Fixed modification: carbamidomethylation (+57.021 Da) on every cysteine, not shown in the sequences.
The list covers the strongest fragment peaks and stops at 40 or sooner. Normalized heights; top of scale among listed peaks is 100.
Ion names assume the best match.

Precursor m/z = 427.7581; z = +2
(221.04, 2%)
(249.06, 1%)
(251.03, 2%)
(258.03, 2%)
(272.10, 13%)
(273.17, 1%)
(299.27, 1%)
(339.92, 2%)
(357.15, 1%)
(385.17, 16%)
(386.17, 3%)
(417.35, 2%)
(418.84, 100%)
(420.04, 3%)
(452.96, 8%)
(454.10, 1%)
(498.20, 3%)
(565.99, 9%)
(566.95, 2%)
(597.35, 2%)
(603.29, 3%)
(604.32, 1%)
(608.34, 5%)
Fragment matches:
272.10  y2 +PR
385.17  y3 +I
498.20  y4 +I
597.35  y5 +V
357.15  b3 +QEV
418.84  prec-H2O(2+)
386.17  y3 M+1
Top hit: QEVIIPR (confidence 0.98)
PTMs: none
Formula: C38H67N11O11
Calculated mass: 853.5022 Da
Bond coverage: 4 of 6
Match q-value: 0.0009
Source protein: Beta sliding clamp (dnaN, A0A2A4ACH8)
Observed mass: 853.502 Da
Order taken from the database: Q1-E2, P6-R7

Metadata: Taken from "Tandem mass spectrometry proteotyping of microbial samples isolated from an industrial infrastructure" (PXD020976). Microbial isolates from water of two industrial radionuclide storage pools were cultured and identified by tandem mass spectrometry proteotyping (phylopeptidomics). Each isolate proteome was analysed to determine its taxonomy, with no experimental comparison between conditions. Proteins were subjected to digestion with trypsin. Acquisition was done on LTQ Orbitrap. Fragment masses are of low resolution, good to about 0.5 m/z.